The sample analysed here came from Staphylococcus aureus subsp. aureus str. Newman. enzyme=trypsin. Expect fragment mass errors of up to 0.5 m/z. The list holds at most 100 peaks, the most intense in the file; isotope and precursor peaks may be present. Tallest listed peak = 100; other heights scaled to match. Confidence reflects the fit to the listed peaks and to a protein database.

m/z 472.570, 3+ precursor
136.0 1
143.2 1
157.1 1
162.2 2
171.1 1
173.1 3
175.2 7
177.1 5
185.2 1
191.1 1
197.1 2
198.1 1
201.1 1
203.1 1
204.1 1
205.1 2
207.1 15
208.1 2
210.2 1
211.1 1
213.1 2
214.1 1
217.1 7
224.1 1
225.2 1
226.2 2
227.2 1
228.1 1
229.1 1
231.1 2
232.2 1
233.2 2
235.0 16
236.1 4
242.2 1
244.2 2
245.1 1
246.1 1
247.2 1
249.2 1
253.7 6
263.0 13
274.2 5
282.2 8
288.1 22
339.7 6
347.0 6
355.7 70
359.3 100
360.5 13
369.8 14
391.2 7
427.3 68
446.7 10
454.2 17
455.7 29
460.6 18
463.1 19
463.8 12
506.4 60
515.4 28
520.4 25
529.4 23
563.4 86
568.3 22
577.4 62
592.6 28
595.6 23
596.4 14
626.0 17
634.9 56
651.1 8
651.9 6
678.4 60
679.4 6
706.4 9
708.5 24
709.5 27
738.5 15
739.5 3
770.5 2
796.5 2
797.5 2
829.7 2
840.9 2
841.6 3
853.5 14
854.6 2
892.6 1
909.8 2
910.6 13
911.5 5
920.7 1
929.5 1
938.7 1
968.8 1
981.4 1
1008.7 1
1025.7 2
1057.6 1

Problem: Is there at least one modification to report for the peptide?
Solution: No, there is none to report.

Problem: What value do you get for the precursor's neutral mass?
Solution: 1414.688 Da, calculated as (m/z − 1.00728) × 3.

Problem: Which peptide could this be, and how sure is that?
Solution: FDKSPYDGFAIR [almost certain, 99%]

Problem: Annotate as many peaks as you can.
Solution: 175.2 y(1); 253.7 y(4)++; 263.0 b(2); 282.2 y(5)++; 288.1 y(2) or b(5)++; 339.7 y(6)++; 359.3 y(3); 360.5 y(3) isotope; 369.8 b(6)++; 391.2 b(3); 427.3 b(7)++; 446.7 b(8)-H2O++; 455.7 b(8)++; 506.4 y(4); 520.4 b(9)-H2O++; 529.4 b(9)++; 563.4 y(5); 568.3 y(10)-H2O++; 577.4 y(10)++; 626.0 y(11)-H2O++; 634.9 y(11)++; 678.4 y(6); 679.4 y(6) isotope; 738.5 b(6); 739.5 b(6) isotope; 841.6 y(7); 853.5 b(7); 854.6 b(7) isotope

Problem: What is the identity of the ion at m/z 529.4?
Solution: The peak at m/z 529.4 is assigned to b(9)++, which represents the first 9 residues (FDKSPYDGF), charge 2+.